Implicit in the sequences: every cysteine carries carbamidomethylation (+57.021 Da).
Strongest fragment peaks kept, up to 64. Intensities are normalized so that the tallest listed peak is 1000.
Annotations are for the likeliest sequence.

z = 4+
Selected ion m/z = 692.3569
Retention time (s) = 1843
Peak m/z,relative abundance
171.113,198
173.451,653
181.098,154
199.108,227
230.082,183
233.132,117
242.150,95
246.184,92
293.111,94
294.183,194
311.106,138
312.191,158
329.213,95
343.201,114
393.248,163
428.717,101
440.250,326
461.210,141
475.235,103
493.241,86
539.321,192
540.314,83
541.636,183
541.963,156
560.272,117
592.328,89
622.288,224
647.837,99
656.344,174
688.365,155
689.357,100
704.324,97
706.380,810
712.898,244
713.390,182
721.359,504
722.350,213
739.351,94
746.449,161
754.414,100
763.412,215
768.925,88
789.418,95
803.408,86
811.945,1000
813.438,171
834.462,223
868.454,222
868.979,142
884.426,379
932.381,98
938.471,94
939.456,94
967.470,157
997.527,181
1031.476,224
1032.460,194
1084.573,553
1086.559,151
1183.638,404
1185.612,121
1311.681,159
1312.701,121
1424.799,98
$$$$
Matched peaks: 246.184: y2 +VK; 393.248: y3 +F; 706.380: y6 +PTD; 834.462: y7 +K; 997.527: y8 +Y; 1084.573: y9 +S; 1183.638: y10 +V; 592.328: y10(2+); 1311.681: y11 +Q; 656.344: y11(2+); 1424.799: y12 +L; 712.898: y12(2+); 763.412: y13(2+) +T; 811.945: y14(2+) +P; 541.636: y14(3+); 493.241: b4; 622.288: b5 +E; 721.359: b6 +V; 884.426: b7 +Y; 688.365: y6-18; 689.357: y6-17; 647.837: y11-17(2+); 754.414: y13-18(2+); 475.235: b4-18; 704.324: b6-17; 171.113: int PT-28; 181.098: int PT-18; 199.108: int PT; 242.150: int LQ; 294.183: int LPT-18; 311.106: int YM[+15.9949]; 312.191: int LPT; 343.201: int TLQ; 440.250: int PTLQ; 539.321: int PTLQV; 560.272: int PTDFV
Peptide: SNKYEVYM[+15.9949]LPTLQVSYKPTDFVK [99%]
PTMs: oxidation on M8
Formula: C128H196N28O38S
Mass error: -0.0 ppm
Intensity explained: 66%
Bond coverage: 15 of 22
Organism: Fusobacterium nucleatum

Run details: The biological source of the sample is Fusobacterium nucleatum subsp. nucleatum ATCC 23726. Sample conditions: strain: ATCC 23726. Proteolysis was carried out with trypsin. Fragment spectra were generated by HCD and measured on Orbitrap Fusion.